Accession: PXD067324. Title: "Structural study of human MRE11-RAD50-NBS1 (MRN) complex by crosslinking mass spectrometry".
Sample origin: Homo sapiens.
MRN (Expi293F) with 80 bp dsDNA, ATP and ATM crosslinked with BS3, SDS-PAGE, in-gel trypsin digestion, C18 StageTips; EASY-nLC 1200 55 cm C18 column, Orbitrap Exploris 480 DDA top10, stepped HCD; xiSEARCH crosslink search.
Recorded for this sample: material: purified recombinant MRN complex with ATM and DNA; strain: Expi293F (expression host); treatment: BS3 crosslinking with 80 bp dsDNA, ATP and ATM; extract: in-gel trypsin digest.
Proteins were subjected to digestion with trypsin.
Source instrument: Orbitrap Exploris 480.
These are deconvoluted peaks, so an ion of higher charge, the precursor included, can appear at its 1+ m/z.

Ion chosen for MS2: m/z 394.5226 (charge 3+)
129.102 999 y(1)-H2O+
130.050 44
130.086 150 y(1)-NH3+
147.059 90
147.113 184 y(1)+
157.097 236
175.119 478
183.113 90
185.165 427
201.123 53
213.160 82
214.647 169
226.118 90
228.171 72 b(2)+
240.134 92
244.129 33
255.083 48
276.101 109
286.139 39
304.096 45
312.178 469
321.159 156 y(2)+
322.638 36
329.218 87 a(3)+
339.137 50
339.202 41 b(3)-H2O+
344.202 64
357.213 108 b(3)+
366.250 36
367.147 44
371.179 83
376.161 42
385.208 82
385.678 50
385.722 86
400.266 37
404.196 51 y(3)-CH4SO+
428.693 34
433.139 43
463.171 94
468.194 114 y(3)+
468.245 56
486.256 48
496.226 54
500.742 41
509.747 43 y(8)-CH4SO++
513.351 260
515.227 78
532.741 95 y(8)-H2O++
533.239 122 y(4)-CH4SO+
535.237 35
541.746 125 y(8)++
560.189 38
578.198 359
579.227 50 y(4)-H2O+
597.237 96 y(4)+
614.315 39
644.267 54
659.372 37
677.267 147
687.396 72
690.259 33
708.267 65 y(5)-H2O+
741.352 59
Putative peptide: VKEVEEM(+15.99)C(+71.04)K
Confidence in the match: 90%
Modified residues: oxidation on M7 and propionamide on C8 | Bonds covered: 7 of 8 | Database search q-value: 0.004 | Protein match: Serine-protein kinase ATM (ATM, Q13315) | Residues: 2152-2160 | Stretches of unproven order: V4-E5